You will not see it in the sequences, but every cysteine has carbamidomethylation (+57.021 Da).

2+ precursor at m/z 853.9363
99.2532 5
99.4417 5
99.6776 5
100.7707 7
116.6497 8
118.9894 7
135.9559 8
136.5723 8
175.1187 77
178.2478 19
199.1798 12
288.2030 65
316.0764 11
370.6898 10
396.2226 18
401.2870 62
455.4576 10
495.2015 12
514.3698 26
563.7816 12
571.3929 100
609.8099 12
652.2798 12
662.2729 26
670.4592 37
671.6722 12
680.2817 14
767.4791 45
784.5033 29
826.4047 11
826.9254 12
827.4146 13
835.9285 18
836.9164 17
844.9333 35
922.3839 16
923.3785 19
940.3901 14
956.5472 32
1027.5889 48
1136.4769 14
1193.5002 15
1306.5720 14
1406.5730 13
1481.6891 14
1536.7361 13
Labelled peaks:
175.12	y1 +R
288.20	y2 +L
401.29	y3 +L
514.37	y4 +L
571.39	y5 +G
670.46	y6 +V
784.50	y7 +N
956.55	y9 +GD
1027.59	y10 +A
495.20	b4
680.28	b6 +GQ
1136.48	b11
1193.50	b12 +G
1306.57	b13 +L
767.48	y7-NH3
662.27	b6-H2O
199.18	a2
844.93	precursor-H2O^2
Putative peptide: LLDEGQAGDNVGLLLR + an aluminium ion in place of three protons (+23.958 Da) (site open) [probable]
Protein: Elongation factor Tu (tuf, A0A2G9IHV0)
Residues: 266-281

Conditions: Organism: Prevotella intermedia ATCC 25611 = DSM 20706. The sample: strain: ATCC 25611. Cleaved with trypsin. Spectrometer: Orbitrap Fusion Lumos.